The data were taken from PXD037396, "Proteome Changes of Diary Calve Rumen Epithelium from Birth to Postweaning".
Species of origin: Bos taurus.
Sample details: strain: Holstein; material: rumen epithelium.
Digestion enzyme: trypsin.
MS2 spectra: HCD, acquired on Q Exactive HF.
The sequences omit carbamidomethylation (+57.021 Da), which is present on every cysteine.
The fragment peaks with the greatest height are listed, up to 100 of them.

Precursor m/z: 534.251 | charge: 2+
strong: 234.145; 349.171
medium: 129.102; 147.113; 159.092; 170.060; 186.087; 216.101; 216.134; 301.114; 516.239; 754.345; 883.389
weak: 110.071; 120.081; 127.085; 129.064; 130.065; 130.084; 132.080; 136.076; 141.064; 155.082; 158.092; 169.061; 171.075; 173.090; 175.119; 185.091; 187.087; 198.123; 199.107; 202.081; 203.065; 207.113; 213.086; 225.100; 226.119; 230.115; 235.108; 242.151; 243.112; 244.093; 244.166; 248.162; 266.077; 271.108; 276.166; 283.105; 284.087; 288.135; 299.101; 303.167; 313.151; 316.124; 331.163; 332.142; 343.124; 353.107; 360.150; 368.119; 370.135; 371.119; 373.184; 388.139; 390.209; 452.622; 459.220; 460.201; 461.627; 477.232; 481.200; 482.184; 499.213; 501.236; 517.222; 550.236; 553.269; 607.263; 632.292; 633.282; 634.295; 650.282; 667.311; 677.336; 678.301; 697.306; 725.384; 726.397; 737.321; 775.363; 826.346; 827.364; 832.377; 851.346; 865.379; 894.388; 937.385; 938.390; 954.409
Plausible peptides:
* IQEFCSQR 0.90
PTMs: only the fixed ones
Molecular formula: C44H70N14O15S
Monoisotopic mass: 1066.4866 Da
From protein: Cytosolic Fe-S cluster assembly factor NUBP1 (NUBP1, Q24K00)
Location: 303-310
Organism: Bos taurus
Neutral mass: 1066.487 Da
Peaks accounted for: 175.119 [y1], 390.209 [y3], 550.236 [y4], 697.306 [y5], 826.346 [y6], 954.409 [y7], 242.151 [b2], 678.301 [b5], 158.092 [y1-17], 373.184 [y3-17], 937.385 [y7-17], 501.236 [b4-17], 120.081 [immonium F]
Likely also present: WESNYNTR, charge 2, m/z 535.24; its peaks: 276.166 [y2], 553.269 [y4], 667.311 [y5], 754.345 [y6], 883.389 [y7]